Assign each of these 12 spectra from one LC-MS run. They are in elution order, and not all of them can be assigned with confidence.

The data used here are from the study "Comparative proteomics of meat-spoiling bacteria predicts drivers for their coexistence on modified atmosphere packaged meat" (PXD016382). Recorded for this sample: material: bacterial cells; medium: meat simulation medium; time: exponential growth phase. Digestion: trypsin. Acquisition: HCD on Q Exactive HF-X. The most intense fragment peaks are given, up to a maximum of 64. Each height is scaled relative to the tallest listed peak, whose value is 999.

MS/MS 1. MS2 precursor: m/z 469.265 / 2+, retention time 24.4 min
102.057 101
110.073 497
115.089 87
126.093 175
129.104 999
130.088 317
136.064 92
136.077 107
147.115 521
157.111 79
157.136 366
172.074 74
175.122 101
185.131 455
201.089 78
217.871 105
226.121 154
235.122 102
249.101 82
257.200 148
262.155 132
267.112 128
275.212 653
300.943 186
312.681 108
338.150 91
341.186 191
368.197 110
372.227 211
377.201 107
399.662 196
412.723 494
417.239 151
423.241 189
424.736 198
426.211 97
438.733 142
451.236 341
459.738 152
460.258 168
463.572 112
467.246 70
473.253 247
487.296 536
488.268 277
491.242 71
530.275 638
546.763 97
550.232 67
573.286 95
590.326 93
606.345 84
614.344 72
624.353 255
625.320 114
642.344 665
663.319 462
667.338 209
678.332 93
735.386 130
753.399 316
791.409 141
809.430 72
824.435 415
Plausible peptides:
#1 IAEHPDKK | 0.99
Mods: none; Order not shown by the fragments: P5-D6
Explained peaks: imm. E at 102.057, imm. H at 110.073, y1-H2O at 129.104, y1-NH3 at 130.088, y1 at 147.115, a2 at 157.136, b2 at 185.131, internal-AE at 201.089, b4²⁺ at 226.121, internal-HP at 235.122, internal-EH-H2O at 249.101, y2-H2O at 257.200, internal-EH at 267.112, y2 at 275.212, y5²⁺ at 312.681, internal-AEH at 338.150, internal-PDK at 341.186, y6-H2O²⁺ at 368.197, y3-H2O at 372.227, y6²⁺ at 377.201, y7²⁺ at 412.723, a4 at 423.241, b4 at 451.236, parent-H2O²⁺ at 460.258, y4 at 487.296, b5-H2O at 530.275, y5-H2O at 606.345, y5 at 624.353, b6 at 663.319, y6-H2O at 735.386, y6 at 753.399, b7 at 791.409, y7 at 824.435

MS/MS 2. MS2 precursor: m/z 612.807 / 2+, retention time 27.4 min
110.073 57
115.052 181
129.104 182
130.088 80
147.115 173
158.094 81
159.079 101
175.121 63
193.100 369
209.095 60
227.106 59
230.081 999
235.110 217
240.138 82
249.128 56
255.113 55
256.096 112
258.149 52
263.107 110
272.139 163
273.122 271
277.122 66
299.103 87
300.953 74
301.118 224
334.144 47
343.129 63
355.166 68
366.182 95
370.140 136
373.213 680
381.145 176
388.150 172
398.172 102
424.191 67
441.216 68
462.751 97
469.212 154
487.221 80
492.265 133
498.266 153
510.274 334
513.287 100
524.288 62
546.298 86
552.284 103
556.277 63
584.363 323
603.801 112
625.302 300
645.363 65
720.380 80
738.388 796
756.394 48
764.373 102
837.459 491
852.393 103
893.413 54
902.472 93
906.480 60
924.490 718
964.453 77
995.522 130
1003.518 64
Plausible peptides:
#1 GGDASVIDHPEK | 0.99
Mods: none; Order not shown by the fragments: P10-E11
Explained peaks: imm. H at 110.073, b2 at 115.052, y1-H2O at 129.104, y1-NH3 at 130.088, y1 at 147.115, internal-AS at 159.079, internal-PE-H2O at 209.095, internal-PE at 227.106, b3 at 230.081, y2-H2O at 258.149, a4 at 273.122, b4 at 301.118, internal-IDH at 366.182, b5-H2O at 370.140, y3 at 373.213, b5 at 388.150, y8²⁺ at 462.751, b6-H2O at 469.212, b6 at 487.221, y4-H2O at 492.265, y9²⁺ at 498.266, y4 at 510.274, parent-H2O²⁺ at 603.801, y5 at 625.302, y6-H2O at 720.380, y6 at 738.388, y7 at 837.459, b9 at 852.393, y8-H2O at 906.480, y8 at 924.490, y9 at 995.522

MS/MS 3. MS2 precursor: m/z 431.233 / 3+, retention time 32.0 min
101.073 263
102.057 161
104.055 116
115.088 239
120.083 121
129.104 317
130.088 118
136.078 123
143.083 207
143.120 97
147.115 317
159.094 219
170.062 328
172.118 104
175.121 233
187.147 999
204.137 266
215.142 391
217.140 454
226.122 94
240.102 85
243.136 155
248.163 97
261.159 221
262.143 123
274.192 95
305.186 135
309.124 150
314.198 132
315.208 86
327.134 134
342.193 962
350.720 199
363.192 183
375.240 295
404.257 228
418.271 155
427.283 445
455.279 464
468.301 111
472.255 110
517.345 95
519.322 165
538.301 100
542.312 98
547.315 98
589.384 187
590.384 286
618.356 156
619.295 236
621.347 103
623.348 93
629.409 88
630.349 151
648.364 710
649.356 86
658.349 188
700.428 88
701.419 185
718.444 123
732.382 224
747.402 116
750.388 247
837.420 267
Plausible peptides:
#1 RGAGISET(-h2o)YTVR | 0.80
#2 RGAGISE(-h2o)TYTVR | 0.10
Too few site-determining ions to place the modification firmly.
Explained peaks, assuming the first: imm. E at 102.057, imm. Y at 136.078, y1 at 175.121, y2 at 274.192, a4 at 314.198, b4 at 342.193, y3 at 375.240, a5 at 427.283, b5 at 455.279, y4 at 538.301, b6 at 542.312, y5 at 621.347, y6-H2O at 732.382, y6 at 750.388, y7 at 837.420

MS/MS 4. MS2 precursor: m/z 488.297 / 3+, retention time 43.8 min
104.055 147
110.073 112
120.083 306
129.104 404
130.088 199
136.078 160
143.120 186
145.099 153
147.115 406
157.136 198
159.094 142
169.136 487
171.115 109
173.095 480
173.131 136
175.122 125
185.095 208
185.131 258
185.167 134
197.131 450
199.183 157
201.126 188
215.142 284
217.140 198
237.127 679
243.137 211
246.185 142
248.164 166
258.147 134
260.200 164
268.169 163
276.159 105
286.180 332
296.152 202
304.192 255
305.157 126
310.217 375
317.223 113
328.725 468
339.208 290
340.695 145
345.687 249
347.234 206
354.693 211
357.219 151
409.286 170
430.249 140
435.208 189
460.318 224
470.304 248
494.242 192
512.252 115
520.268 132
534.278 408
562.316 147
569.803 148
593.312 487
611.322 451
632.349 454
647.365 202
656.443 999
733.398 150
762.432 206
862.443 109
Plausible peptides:
#1 TAHTTVPVPVIVTK | 0.99
Mods: none; Order not shown by the fragments: T1-A2, H3-T5, P9-V10
Explained peaks: imm. H at 110.073, y1-H2O at 129.104, y1-NH3 at 130.088, a2 at 145.099, y1 at 147.115, b2 at 173.095, y2 at 248.164, internal-PVI at 310.217, y6²⁺ at 328.725, b7-H2O²⁺ at 345.687, y3 at 347.234, b7²⁺ at 354.693, internal-VPVI at 409.286, y4 at 460.318, b5-H2O at 494.242, b5 at 512.252, b6-H2O at 593.312, b6 at 611.322, y6 at 656.443

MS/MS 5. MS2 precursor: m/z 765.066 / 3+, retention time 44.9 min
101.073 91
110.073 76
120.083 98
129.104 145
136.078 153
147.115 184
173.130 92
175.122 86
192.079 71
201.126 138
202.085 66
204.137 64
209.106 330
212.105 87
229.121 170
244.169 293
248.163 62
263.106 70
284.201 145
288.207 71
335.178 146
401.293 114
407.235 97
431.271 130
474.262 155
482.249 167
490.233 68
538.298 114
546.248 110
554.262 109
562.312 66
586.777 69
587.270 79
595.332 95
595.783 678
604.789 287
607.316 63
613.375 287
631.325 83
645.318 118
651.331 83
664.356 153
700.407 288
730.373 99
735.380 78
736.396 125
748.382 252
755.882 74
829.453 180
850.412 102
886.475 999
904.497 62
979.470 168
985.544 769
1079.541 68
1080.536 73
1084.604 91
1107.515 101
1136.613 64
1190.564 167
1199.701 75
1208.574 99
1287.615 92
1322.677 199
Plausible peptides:
#1 VEIHQQDEQTVVGESPDILR at M+1 | 0.99
Mods: none; Order not shown by the fragments: V1-E2, I3-Q6, P16-D17
Explained peaks: imm. Q at 101.073, imm. H at 110.073, y1 at 175.122, a2 at 201.126, b2 at 229.121, y2 at 288.207, y3 at 401.293, b8²⁺ at 490.233, b9²⁺ at 554.262, b10-H2O²⁺ at 595.783, b10²⁺ at 604.789, y5 at 613.375, b11-H2O²⁺ at 645.318, y6 at 700.407, b6 at 735.380, y7 at 829.453, b7 at 850.412, y8 at 886.475, b8 at 979.470, y9 at 985.544, y10 at 1084.604, b9 at 1107.515, b10-H2O at 1190.564, b10 at 1208.574

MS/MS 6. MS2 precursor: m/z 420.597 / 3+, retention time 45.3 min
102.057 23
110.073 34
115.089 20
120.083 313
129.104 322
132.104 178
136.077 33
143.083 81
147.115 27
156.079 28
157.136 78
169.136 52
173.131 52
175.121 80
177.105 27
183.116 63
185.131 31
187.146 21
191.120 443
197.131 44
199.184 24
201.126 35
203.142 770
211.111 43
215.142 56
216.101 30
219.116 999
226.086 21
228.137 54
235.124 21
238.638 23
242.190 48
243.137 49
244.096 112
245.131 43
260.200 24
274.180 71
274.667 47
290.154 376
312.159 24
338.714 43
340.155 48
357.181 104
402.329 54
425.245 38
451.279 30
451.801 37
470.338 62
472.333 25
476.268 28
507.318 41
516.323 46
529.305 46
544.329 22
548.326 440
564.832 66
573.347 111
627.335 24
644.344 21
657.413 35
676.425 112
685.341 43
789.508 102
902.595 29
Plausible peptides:
#1 LNELLKPYIR at M+1 | 0.99
Mods: none; Order not shown by the fragments: P7-I9
Explained peaks: imm. E at 102.057, imm. Y at 136.077, y1 at 175.121, b2-NH3 at 211.111, b2 at 228.137, y4²⁺ at 274.667, y5²⁺ at 338.714, b3-NH3 at 340.155, b3 at 357.181, y7²⁺ at 451.801, y8-H2O²⁺ at 507.318, y8²⁺ at 516.323, y4 at 548.326, y9-NH3²⁺ at 564.832, y9²⁺ at 573.347, y5 at 676.425, y6 at 789.508, y7 at 902.595

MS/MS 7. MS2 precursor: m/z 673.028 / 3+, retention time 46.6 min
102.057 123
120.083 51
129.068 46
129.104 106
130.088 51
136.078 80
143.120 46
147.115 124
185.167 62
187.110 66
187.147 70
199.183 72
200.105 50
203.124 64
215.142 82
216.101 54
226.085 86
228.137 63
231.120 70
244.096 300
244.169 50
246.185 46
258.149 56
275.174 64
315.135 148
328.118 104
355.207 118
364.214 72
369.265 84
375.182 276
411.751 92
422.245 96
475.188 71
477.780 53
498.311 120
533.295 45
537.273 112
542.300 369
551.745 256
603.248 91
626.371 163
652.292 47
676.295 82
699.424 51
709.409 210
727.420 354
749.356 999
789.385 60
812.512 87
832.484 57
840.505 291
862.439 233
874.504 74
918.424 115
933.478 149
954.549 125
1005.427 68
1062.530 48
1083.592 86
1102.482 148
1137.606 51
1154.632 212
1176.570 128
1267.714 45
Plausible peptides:
#1 RVIEQTINEALPDDFQK at M+1 | 0.99
Mods: none; Order not shown by the fragments: R1-I3, P12-D13
Explained peaks: imm. E at 102.057, imm. F at 120.083, y1-H2O at 129.104, y1-NH3 at 130.088, y1 at 147.115, internal-TI-CO at 187.147, internal-TI at 215.142, internal-NE-CO at 216.101, internal-NE-H2O at 226.085, internal-IN at 228.137, internal-NE at 244.096, y2-NH3 at 258.149, y2 at 275.174, internal-NEA at 315.135, internal-PDD at 328.118, b6-H2O²⁺ at 355.207, b6²⁺ at 364.214, b3 at 369.265, y6²⁺ at 375.182, b7-H2O²⁺ at 411.751, y3 at 422.245, internal-PDDF at 475.188, b8²⁺ at 477.780, b4 at 498.311, b9-H2O²⁺ at 533.295, y4 at 537.273, b9²⁺ at 542.300, internal-PDDFQ at 603.248, b5 at 626.371, a6 at 699.424, b6-H2O at 709.409, b6 at 727.420, y6 at 749.356, a7 at 812.512, b7 at 840.505, y7 at 862.439, y8 at 933.478, b8 at 954.549, y9 at 1062.530, b9 at 1083.592, b10-NH3 at 1137.606, b10 at 1154.632, y10 at 1176.570, b11 at 1267.714

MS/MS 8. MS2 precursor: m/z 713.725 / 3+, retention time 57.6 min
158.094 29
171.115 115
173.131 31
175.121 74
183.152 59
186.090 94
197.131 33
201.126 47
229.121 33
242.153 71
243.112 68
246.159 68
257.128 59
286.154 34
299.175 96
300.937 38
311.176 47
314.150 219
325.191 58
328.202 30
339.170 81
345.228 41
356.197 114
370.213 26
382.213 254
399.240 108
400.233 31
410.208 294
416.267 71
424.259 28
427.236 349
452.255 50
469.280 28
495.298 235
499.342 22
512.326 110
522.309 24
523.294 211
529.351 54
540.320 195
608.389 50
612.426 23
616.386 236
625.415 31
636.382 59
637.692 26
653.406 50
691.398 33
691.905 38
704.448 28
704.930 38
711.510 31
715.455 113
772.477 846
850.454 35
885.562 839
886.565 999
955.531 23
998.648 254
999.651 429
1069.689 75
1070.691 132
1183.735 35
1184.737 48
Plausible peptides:
#1 VEPIGEMPQC(cam)WVVLVKPR at M+2 | 0.45
Explained peaks: y1-NH3 at 158.094, y1 at 175.121, a2 at 201.126, b2 at 229.121, y4 at 499.342, y5 at 612.426, y11²⁺ at 691.398, y11²⁺ isotope at 691.905

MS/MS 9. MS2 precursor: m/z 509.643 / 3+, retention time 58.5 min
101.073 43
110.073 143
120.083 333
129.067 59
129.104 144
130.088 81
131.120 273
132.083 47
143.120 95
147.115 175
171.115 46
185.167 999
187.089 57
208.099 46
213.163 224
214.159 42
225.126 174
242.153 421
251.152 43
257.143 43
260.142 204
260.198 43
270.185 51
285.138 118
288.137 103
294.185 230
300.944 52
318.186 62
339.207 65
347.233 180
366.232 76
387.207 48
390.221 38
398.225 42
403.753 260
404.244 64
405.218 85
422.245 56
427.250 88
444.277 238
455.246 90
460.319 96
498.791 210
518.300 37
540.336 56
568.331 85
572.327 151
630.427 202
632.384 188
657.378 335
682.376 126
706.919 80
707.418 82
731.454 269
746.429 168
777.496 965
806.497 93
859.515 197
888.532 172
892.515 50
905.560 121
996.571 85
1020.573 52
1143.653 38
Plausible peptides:
#1 LVGIFHLNPLQFK at M+1 | 0.99
Mods: none; Order not shown by the fragments: P9-L10
Explained peaks: imm. Q at 101.073, imm. H at 110.073, imm. F at 120.083, y1-H2O at 129.104, y1-NH3 at 130.088, internal-GI-CO at 143.120, y1 at 147.115, internal-GI at 171.115, a2 at 185.167, b2 at 213.163, internal-LQ-CO at 214.159, internal-LQ at 242.153, internal-HL at 251.152, internal-FH-CO at 257.143, b3 at 270.185, internal-FH at 285.138, y2 at 294.185, internal-GIF at 318.186, internal-PLQ at 339.207, internal-IFH at 398.225, y3-NH3 at 405.218, y3 at 422.245, internal-GIFH at 455.246, y8²⁺ at 498.791, y4-NH3 at 518.300, y9²⁺ at 572.327, y5 at 632.384, y11²⁺ at 657.378, y12²⁺ at 706.919, y12²⁺ isotope at 707.418, y6 at 746.429, y7 at 859.515, y8 at 996.571, y9 at 1143.653

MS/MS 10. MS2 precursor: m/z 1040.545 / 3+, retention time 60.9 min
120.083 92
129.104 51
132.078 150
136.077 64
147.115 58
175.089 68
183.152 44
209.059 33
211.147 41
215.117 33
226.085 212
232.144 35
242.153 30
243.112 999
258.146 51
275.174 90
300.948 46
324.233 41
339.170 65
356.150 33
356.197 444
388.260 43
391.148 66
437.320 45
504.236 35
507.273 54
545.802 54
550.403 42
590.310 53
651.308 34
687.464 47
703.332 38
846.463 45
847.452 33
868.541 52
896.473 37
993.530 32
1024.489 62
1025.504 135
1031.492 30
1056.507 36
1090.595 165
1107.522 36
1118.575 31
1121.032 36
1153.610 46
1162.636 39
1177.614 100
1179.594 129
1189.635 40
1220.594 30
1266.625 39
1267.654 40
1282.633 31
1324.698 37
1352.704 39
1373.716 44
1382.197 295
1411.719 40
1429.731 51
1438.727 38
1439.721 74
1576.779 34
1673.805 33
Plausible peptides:
#1 NQIPIILLHGSGGDEYSFSPFSEELIQK at M+1 | 0.90
Mods: none; Order not shown by the fragments: N1-Q2, P4-I6, H9-Y16, S22-L25
Explained peaks: imm. F at 120.083, y1-H2O at 129.104, imm. Y at 136.077, y1 at 147.115, internal-IP-CO at 183.152, internal-IP at 211.147, a2 at 215.117, b2-NH3 at 226.085, internal-QI at 242.153, b2 at 243.112, y2-NH3 at 258.146, y2 at 275.174, internal-IPI at 324.233, b3-NH3 at 339.170, b3 at 356.197, y3 at 388.260, internal-IPII at 437.320, y9²⁺ at 545.802, internal-PIILL at 550.403, internal-PIILLH at 687.464, y7 at 846.463, y8 at 993.530, y9 at 1090.595, y20²⁺ at 1107.522, y10 at 1177.614, y22²⁺ at 1220.594, y11 at 1324.698, y25-NH3²⁺ at 1373.716, y25²⁺ at 1382.197, y12 at 1411.719, y26-H2O²⁺ at 1429.731, y26²⁺ at 1438.727

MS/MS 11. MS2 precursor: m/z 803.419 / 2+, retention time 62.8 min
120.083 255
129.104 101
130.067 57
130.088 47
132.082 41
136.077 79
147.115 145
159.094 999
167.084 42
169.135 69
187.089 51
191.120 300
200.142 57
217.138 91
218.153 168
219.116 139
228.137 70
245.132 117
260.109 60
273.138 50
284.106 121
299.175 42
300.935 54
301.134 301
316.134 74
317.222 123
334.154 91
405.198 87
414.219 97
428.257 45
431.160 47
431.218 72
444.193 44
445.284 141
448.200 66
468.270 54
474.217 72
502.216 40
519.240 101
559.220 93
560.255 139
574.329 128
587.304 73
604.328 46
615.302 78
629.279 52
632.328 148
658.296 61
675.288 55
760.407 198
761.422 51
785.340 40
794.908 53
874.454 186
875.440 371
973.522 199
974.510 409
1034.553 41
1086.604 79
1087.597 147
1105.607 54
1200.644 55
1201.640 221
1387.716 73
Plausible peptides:
#1 AFWNLVN(deam)WEQVAK | 0.98
Mods: deamidation on N7; Order not shown by the fragments: A1-F2
Explained peaks: imm. F at 120.083, y1-H2O at 129.104, y1-NH3 at 130.088, y1 at 147.115, imm. W at 159.094, a2 at 191.120, y2-H2O at 200.142, y2 at 218.153, b2 at 219.116, internal-NL at 228.137, internal-WN-CO at 273.138, internal-QVA at 299.175, internal-WN at 301.134, internal-WE at 316.134, y3 at 317.222, b3 at 405.198, internal-WNL at 414.219, y4-NH3 at 428.257, internal-N(deam)WE at 431.160, internal-WEQ at 444.193, y4 at 445.284, b4-NH3 at 502.216, b4 at 519.240, internal-N(deam)WEQ at 559.220, y5 at 574.329, b5-NH3 at 615.302, b5 at 632.328, y6 at 760.407, parent-NH3²⁺ at 794.908, y7 at 875.440, y8 at 974.510, y9 at 1087.597, y10 at 1201.640, y11 at 1387.716

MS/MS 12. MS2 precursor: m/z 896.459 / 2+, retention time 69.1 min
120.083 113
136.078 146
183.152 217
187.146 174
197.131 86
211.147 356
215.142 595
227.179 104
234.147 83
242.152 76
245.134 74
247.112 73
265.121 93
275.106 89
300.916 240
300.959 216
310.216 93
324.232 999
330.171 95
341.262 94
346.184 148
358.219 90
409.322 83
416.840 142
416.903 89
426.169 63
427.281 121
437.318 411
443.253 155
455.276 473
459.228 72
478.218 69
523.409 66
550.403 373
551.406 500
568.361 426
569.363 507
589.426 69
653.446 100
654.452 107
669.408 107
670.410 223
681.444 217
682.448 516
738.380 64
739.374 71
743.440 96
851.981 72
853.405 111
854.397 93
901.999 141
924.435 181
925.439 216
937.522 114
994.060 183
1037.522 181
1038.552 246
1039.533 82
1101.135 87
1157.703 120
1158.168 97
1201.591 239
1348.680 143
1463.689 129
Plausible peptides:
#1 LTLDFYLADFLDESK at M+2 | 0.99
Mods: none; Order not shown by the fragments: L1-T2, L3-D4, F5-Y6, F10-L11, D12-E13, S14-K15
Explained peaks: imm. F at 120.083, imm. Y at 136.078, a2 at 187.146, b2-H2O at 197.131, b2 at 215.142, y2 at 234.147, b3-H2O at 310.216, b4 at 443.253, y4 at 478.218, y6 at 738.380, y7 at 853.405, y8 at 924.435, y8 isotope at 925.439, b8 at 937.522, y9 at 1037.522